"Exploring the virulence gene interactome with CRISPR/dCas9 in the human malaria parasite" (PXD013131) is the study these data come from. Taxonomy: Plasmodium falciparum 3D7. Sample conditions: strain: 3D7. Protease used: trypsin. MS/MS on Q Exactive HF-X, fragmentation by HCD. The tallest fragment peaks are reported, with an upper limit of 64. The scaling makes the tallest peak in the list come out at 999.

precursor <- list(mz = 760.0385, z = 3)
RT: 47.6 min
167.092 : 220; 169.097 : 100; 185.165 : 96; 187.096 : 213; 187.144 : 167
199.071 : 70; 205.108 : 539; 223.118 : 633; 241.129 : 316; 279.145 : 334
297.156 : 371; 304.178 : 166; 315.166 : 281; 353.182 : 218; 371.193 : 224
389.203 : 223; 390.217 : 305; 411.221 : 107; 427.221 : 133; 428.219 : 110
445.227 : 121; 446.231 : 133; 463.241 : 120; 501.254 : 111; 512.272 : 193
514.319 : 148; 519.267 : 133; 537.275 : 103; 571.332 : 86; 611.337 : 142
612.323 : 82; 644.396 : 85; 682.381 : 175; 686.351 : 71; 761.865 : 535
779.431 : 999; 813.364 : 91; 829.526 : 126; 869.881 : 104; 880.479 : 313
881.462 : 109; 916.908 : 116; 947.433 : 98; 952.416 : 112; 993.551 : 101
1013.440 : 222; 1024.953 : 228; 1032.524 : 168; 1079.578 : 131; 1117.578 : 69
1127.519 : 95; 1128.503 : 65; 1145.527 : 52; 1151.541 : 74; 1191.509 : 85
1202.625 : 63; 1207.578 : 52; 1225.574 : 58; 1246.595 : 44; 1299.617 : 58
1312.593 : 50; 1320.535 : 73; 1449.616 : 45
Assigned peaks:
644.396: y6
829.526: y8
1202.625: y11
304.178: b2
514.319: b4
571.332: b5
947.433: b8
1191.509: b10
1320.535: b11
1449.616: b12
Peptide call: RFPLGM(+15.99)NDEDEEGKEALAIK
Posterior probability: 90%
Chemical formula: C97H156N26O35S
Precursor mass error: -0.5 ppm
Bonds covered: 9 of 19
Order not shown by the fragments: R1-F2, P3-L4, M6-D8, G13-K14, E15-K20